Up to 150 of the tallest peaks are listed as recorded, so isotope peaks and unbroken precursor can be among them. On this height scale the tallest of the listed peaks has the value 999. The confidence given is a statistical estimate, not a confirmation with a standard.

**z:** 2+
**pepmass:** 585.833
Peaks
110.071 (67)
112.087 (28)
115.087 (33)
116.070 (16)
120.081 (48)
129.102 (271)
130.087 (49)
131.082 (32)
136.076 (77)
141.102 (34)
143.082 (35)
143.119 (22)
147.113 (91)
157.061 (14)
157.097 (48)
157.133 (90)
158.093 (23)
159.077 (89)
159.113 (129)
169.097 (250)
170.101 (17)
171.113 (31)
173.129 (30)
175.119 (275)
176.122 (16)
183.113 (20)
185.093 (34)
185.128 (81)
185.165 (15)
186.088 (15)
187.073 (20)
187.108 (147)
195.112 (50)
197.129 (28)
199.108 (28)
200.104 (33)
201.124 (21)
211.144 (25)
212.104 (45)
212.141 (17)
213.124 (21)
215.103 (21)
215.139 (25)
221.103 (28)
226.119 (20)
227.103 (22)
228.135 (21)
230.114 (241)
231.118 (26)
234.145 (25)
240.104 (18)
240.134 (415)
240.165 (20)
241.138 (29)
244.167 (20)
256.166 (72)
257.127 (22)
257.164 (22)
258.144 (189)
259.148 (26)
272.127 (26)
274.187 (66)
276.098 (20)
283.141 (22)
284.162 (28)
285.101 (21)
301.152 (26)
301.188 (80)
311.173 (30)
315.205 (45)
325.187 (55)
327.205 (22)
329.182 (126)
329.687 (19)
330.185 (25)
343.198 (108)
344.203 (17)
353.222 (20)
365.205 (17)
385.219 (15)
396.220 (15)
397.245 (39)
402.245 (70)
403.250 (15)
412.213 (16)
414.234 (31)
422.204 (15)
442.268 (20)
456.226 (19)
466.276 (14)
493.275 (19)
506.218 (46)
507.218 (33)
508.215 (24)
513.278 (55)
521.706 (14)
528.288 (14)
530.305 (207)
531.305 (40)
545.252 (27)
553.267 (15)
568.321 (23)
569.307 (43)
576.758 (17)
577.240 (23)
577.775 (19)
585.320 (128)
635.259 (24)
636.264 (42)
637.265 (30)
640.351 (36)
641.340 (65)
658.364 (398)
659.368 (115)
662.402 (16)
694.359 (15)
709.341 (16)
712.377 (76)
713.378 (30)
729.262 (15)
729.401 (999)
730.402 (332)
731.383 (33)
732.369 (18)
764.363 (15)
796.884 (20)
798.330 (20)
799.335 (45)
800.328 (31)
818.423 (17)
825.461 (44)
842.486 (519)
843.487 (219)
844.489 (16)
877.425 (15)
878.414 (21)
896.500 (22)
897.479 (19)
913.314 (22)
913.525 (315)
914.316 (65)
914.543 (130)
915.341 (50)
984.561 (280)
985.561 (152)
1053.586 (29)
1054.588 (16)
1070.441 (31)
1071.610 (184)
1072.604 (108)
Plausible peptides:
- VSAALAQQQVR: 0.99
Molecular formula: C49H87N17O16
Calculated mass: 1169.6517 Da
Intensity explained: 69%
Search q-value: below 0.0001
From protein: Undifferentiated embryonic cell transcription factor 1 (UTF1, Q5T230)
Location: 98-108
Peak labels:
112.087,immonium R-NH3
115.087,int. AA-CO
131.082,int. SA-CO
143.082,int. AA
157.133,int. AL-CO
158.093,y1-NH3
159.077,int. SA
159.113,a2
169.097,b2-H2O
170.101,b2-H2O M+1
175.119,y1
176.122,y1 M+1
185.128,int. AL
187.108,b2
200.104,int. AQ
212.104,int. SAA-H2O
228.135,int. QV
230.114,int. SAA
231.118,int. SAA M+1
240.134,b3-H2O
241.138,b3-H2O M+1
256.166,int. AAL
257.127,int. QQ
257.164,y2-NH3
258.144,b3
259.148,b3 M+1
274.187,y2
301.188,a4
311.173,b4-H2O
327.205,int. AALA
329.182,b4
330.185,b4 M+1
343.198,int. SAAL
344.203,int. SAAL M+1
365.205,y6++
385.219,y3-NH3
402.245,y3
403.250,y3 M+1
442.268,b5
513.278,y4-NH3
530.305,y4
531.305,y4 M+1
641.340,y5-NH3
658.364,y5
659.368,y5 M+1
712.377,y6-NH3
713.378,y6-NH3 M+1
729.401,y6
730.402,y6 M+1
825.461,y7-NH3
842.486,y7
843.487,y7 M+1
844.489,y7 M+2
896.500,y8-NH3
897.479,b9
913.525,y8
984.561,y9
985.561,y9 M+1
1053.586,y10-H2O
1054.588,y10-H2O M+1

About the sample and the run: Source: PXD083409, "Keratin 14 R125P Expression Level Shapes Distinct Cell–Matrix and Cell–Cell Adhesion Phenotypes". Sample source (organism): Homo sapiens. The proteins were cleaved with trypsin. Which instrument? Q Exactive HF.